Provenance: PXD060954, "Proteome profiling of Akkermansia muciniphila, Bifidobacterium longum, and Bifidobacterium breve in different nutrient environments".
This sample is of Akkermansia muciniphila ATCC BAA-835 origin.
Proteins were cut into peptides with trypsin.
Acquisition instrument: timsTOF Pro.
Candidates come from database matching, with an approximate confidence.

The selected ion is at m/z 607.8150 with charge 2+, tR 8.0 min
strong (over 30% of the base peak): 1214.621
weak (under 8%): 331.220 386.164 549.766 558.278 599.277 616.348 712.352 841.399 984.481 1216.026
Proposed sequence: VNAAQDLGDRR
Reliability: 0.90
Modified residues: none | Theoretical neutral mass: 1213.6163 Da | Bond coverage: 4 of 10
Peak identities: 331.220 (y_2) | 549.766 (y_10-NH3++) | 558.278 (y_10++) | 599.277 (b_6) | 616.348 (y_5) | 712.352 (b_7) | 984.481 (y_9-NH3) | 1214.621 (precursor)